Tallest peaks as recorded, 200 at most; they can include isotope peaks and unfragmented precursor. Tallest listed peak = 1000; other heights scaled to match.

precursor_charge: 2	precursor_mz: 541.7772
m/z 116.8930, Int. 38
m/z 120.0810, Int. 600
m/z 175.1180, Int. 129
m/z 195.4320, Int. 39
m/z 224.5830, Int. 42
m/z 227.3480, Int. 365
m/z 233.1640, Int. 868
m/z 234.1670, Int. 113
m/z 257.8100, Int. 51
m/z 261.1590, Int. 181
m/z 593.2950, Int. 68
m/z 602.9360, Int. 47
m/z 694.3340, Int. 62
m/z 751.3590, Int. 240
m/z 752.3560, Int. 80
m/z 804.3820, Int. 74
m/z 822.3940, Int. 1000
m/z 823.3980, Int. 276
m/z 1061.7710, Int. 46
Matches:
* FIAGTGC[+45.9877]LVR	very high, 99%
Theoretical neutral mass: 1081.5413 Da
Mass error: -1.3 ppm
Intensity explained: 85%
Bonds covered: 5 of 9
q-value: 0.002
Protein's organism: Homo sapiens
Explained peaks: 175.1180 (y1) | 593.2950 (y5) | 694.3340 (y6) | 751.3590 (y7) | 822.3940 (y8) | 261.1590 (b2) | 804.3820 (y8-H2O) | 233.1640 (a2) | 120.0810 (Imm-F) | 234.1670 (a2 isotope) | 752.3560 (y7 isotope) | 823.3980 (y8 isotope)

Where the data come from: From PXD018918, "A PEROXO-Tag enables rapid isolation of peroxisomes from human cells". The sample was prepared from Homo sapiens. The study introduces a peroxisome-targeted 3XHA epitope tag (PEROXO-Tag) and an anti-HA immunoprecipitation workflow for rapid isolation of peroxisomes from HEK293T cells, characterised by proteomics. Experimental condition: strain: HEK293T; material: whole-cell lysate; extract: none (whole-cell digest); pool: Control-PEROXO and HA-PEROXO cells combined, high pH fractionated. The protease used was trypsin. The instrument was Q Exactive HF-X.